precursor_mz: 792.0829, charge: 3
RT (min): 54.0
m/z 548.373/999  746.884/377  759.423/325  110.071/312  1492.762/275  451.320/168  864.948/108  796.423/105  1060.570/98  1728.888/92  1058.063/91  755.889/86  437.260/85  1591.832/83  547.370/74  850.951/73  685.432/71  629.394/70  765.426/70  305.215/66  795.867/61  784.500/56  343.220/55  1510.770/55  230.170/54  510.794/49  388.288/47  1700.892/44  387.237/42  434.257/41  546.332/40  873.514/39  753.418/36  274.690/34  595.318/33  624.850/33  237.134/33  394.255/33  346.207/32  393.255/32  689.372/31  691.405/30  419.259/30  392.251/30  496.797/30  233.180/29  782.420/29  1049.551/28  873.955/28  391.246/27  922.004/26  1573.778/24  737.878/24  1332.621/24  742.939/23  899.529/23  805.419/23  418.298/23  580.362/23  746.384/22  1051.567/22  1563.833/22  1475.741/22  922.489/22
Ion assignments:
y1 +K[TMTpro]: 451.32
y2 +P: 548.37
y2++: 274.69
y3 +H: 685.43
y3++: 343.22
y4 +V: 784.50
y5 +D: 899.53
b1 +[TMTpro]-E: 434.26
b3 +TR: 691.41
b3++: 346.21
b10++: 795.87
y13-H3PO4++: 922.00
b5-H3PO4: 873.51
b5-H3PO4++: 437.26
b6-H3PO4++: 510.79
b8-H3PO4++: 624.85
b9-H3PO4++: 689.37
b10-H3PO4: 1492.76
b10-H3PO4++: 746.88
b11-H3PO4: 1591.83
b11-H3PO4++: 796.42
b12-H3PO4: 1728.89
b12-H3PO4++: 864.95
precursor-H3PO4+++: 759.42
VH internal: 237.13
H immonium: 110.07
whole tag: 305.22
Match: [TMTpro]-ETRIS[Phospho]FVEEDVHPK[TMTpro] (prob. 0.99)
Chemical formula: C90[13C]14H167N22[15N]4O34P
Calculated monoisotopic mass: 2373.2227 Da
Cleavages seen: 7 of 13
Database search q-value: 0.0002
Protein's organism: Homo sapiens
Observed mass: 2373.227 Da
Order taken from the database: T2-R3, I4-E9

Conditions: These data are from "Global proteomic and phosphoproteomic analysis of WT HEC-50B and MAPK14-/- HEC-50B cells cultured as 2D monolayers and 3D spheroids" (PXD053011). The sample was sourced from Homo sapiens. Digest: trypsin. Fragmentation by HCD; spectra measured on Orbitrap Exploris 480.